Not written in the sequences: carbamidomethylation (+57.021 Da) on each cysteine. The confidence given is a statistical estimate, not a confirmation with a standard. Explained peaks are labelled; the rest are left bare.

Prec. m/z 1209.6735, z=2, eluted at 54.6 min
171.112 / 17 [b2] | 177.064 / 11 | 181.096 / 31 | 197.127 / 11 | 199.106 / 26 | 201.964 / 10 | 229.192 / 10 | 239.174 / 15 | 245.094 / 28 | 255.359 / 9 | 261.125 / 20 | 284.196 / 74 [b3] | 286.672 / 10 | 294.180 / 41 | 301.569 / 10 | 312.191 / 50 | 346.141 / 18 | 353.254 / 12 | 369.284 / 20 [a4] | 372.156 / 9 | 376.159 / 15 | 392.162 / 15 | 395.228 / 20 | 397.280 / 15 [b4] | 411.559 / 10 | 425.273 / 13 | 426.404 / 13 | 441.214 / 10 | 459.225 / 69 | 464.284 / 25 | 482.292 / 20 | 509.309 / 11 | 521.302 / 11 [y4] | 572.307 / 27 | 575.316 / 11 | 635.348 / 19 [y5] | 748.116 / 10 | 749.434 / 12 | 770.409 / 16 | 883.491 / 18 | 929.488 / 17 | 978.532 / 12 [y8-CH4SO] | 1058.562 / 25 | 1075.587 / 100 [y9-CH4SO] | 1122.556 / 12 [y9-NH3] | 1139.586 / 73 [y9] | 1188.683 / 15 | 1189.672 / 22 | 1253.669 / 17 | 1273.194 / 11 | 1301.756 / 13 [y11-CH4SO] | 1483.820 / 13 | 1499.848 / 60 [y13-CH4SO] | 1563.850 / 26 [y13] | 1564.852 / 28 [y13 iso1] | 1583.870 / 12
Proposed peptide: LGIIPTIM[Oxidation]PTLLPM[Oxidation]FLNNFIK, probability 90%
Modifications: oxidation on M8 and oxidation on M14 | Molecular formula: C115H188N24O28S2 | Theoretical neutral mass: 2417.3466 Da | Explained intensity: 39% | Backbone bonds with an ion: 7 of 20 | Neutral mass: 2417.332 Da

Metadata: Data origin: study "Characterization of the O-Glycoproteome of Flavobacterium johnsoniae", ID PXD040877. Sample species: Flavobacterium johnsoniae UW101. Proteins were cut into peptides with trypsin. Instrument used: Orbitrap Fusion Lumos.